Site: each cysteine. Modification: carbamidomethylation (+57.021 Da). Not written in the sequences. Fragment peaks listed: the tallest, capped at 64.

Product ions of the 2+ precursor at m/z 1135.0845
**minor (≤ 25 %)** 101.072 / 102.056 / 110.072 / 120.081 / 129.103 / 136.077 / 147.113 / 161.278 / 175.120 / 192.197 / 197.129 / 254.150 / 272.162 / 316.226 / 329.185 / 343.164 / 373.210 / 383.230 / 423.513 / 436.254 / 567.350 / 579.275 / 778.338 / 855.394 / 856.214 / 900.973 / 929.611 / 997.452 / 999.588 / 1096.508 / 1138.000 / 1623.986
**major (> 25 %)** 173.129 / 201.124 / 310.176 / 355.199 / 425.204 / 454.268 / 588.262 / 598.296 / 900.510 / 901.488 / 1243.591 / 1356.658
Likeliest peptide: SLATVLNDVLGENIELYDYK, 90%
PTMs: none | Elemental formula: C102H161N23O35 | Calculated monoisotopic mass: 2268.1525 Da | Backbone bonds with an ion: 9 of 19 | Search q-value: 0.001 | Precursor neutral mass: 2268.154 Da
Marked peaks: y10 (1243.591) | b4-H2O (355.199) | b5-H2O (454.268) | b2 (201.124) | y11 (1356.658) | y3 (425.204) | y2 (310.176) | y4 (588.262) | a2 (173.129) | y1 (147.113) | b4 (373.210) | b3 (272.162) | y1-H2O (129.103) | b6-H2O (567.350) | b3-H2O (254.150) | internal-LND (343.164) | imm Y (136.077) | imm E (102.056)

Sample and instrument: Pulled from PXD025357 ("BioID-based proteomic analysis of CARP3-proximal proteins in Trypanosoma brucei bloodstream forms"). This sample is of Trypanosoma brucei origin. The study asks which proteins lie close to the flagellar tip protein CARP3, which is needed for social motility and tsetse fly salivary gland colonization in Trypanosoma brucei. Sample details: material: cells; time: bloodstream form. The enzyme used for digestion was trypsin. These spectra were measured on Q Exactive. Fragment m/z values are singly charged equivalents where a charge could be assigned, and as recorded otherwise.